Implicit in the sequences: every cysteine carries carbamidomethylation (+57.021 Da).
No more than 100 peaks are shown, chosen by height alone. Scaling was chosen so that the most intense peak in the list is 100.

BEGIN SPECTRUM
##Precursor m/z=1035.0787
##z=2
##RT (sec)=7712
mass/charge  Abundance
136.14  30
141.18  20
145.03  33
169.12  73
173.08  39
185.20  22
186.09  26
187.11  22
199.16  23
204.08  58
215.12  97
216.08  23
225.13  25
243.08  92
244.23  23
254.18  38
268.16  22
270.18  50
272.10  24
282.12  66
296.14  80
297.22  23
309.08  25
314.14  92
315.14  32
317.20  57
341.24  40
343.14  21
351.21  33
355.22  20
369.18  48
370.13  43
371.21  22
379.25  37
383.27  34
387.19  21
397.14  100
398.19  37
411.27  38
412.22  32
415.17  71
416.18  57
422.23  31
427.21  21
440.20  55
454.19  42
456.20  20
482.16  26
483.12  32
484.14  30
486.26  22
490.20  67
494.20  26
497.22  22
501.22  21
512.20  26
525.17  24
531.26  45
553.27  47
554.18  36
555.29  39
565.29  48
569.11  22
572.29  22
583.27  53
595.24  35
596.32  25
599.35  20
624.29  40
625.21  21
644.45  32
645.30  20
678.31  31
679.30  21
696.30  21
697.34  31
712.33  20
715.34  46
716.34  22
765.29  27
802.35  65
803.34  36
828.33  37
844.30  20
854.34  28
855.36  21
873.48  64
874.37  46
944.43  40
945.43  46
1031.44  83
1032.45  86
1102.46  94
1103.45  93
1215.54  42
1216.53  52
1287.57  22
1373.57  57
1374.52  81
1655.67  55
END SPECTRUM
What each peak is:
mz,ion
204.08,y2 +GK
317.20,y3 +I
531.26,y5 +DV
644.45,y6 +L
715.34,y7 +A
802.35,y8 +S
873.48,y9 +A
944.43,y10 +A
1031.44,y11 +S
1102.46,y12 +A
1215.54,y13 +L
1373.57,y15 +SA
243.08,b2 +EI
314.14,b3 +A
415.17,b4 +T
512.20,b5 +P
583.27,b6 +A
696.30,b7 +I
854.34,b9 +SA
186.09,y2-H2O
599.35,y13-H2O^2
225.13,b2-H2O
296.14,b3-H2O
397.14,b4-H2O
494.20,b5-H2O
565.29,b6-H2O
678.31,b7-H2O
765.29,b8-H2O
215.12,a2
387.19,a4
555.29,a6
398.19,b4-H2O 13C
716.34,y7 13C
803.34,y8 13C
874.37,y9 13C
Candidates, best first: {"EIATPAISALASAASALDVIGK": "high"}
Calculated mass: 2068.1416 Da
Matched intensity: 43%
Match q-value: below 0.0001
From protein: Uncharacterized protein (SPN3US_0053, G5DEE6)
Taxon: Salmonella phage
Residues whose order the peaks leave open: E1-I2, S8-A9, D18-V19, G21-K22

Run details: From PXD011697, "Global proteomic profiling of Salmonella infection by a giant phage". The sample originates from Salmonella phage SPN3US. Recorded for this sample: material: cells; medium: M9CA medium with glucose. The digesting enzyme was trypsin. Tandem mass spectra were obtained on Orbitrap Fusion Lumos. MS2 resolution: low (0.5 m/z tolerance).